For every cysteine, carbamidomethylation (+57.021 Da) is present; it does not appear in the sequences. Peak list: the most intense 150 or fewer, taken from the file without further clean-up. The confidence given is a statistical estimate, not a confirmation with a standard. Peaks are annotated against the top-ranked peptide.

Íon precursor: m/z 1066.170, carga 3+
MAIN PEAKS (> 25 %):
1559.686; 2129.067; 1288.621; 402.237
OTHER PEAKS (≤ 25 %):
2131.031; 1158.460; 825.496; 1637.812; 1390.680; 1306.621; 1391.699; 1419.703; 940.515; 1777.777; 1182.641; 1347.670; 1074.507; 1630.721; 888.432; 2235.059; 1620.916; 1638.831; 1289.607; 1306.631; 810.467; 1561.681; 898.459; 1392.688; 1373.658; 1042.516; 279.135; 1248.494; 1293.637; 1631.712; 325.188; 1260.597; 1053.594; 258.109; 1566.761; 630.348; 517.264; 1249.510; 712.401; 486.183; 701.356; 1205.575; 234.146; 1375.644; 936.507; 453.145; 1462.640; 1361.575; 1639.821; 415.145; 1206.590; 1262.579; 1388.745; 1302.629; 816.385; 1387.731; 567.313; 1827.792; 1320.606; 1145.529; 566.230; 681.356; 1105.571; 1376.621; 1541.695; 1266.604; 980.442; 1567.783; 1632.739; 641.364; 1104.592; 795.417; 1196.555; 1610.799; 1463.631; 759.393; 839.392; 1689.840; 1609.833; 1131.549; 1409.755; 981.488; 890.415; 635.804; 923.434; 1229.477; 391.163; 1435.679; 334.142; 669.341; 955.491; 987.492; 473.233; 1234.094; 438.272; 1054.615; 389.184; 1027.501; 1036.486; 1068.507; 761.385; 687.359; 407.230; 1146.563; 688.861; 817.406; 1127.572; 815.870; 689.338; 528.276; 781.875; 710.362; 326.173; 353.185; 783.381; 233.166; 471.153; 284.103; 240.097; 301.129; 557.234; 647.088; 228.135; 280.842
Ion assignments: 234.146 = y2, 240.097 = internal-AGE-H2O, 258.109 = internal-AGE, 326.173 = internal-LDP, 402.237 = y4, 415.145 = internal-PSDD, 486.183 = internal-PSDDA, 517.264 = y5, 528.276 = b4, 630.348 = y6, 641.364 = b5, 701.356 = b13-H2O++, 710.362 = b13++, 712.401 = b6, 759.393 = y7, 815.870 = y15++, 888.432 = y8, 898.459 = b8, 955.491 = b9, 1042.516 = b10, 1074.507 = y9, 1145.529 = y10, 1205.575 = b11, 1260.597 = y11, 1288.621 = b12-H2O, 1289.607 = b12-NH3, 1306.631 = b12, 1419.703 = b13, 1462.640 = y13, 1463.631 = y13 isotope, 1541.695 = y14-H2O, 1559.686 = y14, 1566.761 = b14, 1609.833 = a15, 1630.721 = y15, 1631.712 = y15 isotope, 1637.812 = b15, 1777.777 = y16
Likeliest peptide: LREEIAGEGSYTIFAPSDDAWEELDPASK
Match probability: 99%
Share of listed intensity explained: 44%; Backbone bonds with an ion: 21 of 28; Taxon: Danio rerio; Measured neutral mass: 3195.488 Da; Residues whose order the peaks leave open: L1-E4, G7-E8, S17-D18, P26-A27, S28-K29

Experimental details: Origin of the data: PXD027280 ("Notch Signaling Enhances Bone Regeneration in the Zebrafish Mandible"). The specimen is from Danio rerio. Experimental condition: material: regenerating mandible tissue. Digest: trypsin. Spectra were acquired on Q Exactive HF. Processing: isotope clusters collapsed and converted to charge 1; other peaks left as measured.